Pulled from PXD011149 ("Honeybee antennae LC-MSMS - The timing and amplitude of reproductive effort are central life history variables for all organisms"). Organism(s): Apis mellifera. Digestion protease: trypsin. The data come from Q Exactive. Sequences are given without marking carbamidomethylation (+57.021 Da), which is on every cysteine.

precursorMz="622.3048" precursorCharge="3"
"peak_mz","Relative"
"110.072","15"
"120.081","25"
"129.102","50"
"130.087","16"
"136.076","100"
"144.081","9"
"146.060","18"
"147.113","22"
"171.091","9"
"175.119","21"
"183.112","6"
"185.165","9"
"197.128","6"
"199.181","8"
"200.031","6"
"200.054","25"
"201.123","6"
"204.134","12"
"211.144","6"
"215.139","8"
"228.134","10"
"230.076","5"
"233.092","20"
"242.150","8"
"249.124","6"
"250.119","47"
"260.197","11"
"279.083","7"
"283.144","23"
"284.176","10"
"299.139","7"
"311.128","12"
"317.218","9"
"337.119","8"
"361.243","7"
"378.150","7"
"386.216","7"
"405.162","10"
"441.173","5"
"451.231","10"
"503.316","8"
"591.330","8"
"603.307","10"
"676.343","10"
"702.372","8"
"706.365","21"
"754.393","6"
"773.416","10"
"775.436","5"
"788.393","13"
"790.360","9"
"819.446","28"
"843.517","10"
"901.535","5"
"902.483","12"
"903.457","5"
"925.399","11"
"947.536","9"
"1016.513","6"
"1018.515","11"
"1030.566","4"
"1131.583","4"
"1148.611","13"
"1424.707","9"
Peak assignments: 147.113 [y1] | 260.197 [y2] | 361.243 [y3] | 591.330 [y5] | 706.365 [y6] | 819.446 [y7] | 947.536 [y8] | 1148.611 [y10] | 1424.707 [y12] | 441.173 [b3] | 129.102 [y1-H2O] | 130.087 [y1-NH3] | 1131.583 [y10-NH3] | 250.119 [a2] | 120.081 [Imm-F] | 136.076 [Imm-Y]
Possible sequences:
1) NYYFESNKIDETTLK: 99%
Mods: none
Theoretical neutral mass: 1863.8891 Da
Precursor error: +1.9 ppm
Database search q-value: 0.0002
Source protein: Carboxylic ester hydrolase (Jhe, Q76LA5)
Species: Apis mellifera
Neutral mass: 1863.893 Da
Order not shown by the fragments: N1-Y3, F4-E5, S6-N7, E11-T12